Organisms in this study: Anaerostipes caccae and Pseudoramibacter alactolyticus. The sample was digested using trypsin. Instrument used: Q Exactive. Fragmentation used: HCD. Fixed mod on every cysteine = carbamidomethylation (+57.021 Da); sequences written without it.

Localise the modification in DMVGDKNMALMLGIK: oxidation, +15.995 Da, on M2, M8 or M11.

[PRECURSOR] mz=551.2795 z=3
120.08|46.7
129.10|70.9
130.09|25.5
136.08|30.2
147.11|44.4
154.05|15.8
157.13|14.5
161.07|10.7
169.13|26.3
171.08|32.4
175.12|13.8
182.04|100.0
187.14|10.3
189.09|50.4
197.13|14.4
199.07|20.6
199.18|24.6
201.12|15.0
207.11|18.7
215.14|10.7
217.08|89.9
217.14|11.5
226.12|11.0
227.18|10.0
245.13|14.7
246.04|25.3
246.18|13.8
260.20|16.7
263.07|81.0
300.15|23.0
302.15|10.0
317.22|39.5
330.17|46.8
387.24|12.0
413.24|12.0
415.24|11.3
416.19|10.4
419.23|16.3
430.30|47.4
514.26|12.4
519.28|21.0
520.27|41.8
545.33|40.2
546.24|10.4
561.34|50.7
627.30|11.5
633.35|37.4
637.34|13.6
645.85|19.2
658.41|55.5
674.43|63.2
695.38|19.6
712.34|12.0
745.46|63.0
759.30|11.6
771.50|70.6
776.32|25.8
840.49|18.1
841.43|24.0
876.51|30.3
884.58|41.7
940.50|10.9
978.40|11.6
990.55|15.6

Take b2 at 263.07, b7 at 776.32 and y8 at 876.51: this evidence fits M2 and not M8. Ion evidence (b2 at 263.07, y6 at 674.43 and y7 at 745.46) fits M2, not M11. The location is M2: DM[Oxidation]VGDKNMALMLGIK.

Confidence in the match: near certain
Assignments: 147.11 (y1) | 260.20 (y2) | 317.22 (y3) | 430.30 (y4) | 561.34 (y5) | 674.43 (y6) | 745.46 (y7) | 876.51 (y8) | 990.55 (y9) | 645.85 (y12^2) | 695.38 (y13^2) | 263.07 (b2) | 776.32 (b7) | 978.40 (b9) | 546.24 (b10^2) | 129.10 (y1-H2O) | 130.09 (y1-NH3) | 637.34 (y12-NH3^2) | 199.07 (b2-CH4SO) | 759.30 (b7-NH3) | 302.15 (int. MLG) | 415.24 (int. LMLG)